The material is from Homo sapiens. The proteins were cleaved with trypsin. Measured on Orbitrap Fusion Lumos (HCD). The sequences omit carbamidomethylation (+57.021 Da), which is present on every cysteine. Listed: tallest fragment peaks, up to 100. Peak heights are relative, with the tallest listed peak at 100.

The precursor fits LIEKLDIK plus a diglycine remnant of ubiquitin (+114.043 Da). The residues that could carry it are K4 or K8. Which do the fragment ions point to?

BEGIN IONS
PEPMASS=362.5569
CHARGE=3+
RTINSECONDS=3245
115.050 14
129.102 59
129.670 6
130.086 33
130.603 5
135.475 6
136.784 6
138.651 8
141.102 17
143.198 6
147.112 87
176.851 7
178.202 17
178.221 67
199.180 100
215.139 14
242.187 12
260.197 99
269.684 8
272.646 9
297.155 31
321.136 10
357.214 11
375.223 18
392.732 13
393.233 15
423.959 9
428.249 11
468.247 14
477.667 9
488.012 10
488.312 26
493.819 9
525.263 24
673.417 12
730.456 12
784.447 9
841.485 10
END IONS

When tested against y(1) at 147.112, y(2) at 260.197 and y(4) at 488.312, the placement at K4 holds and the placement at K8 does not. The site is K4: LIEK[+114.0429]LDIK.

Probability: 0.99
Peaks accounted for:
- 199.180: a(2)
- 260.197: y(2)
- 147.112: y(1)
- 129.102: y(1)-18
- 130.086: y(1)-17
- 488.312: y(4)
- 375.223: y(3)
- 730.456: y(5)
- 242.187: y(2)-18
- 357.214: y(3)-18
- 841.485: y(6)-18
- 130.603: y(2)^2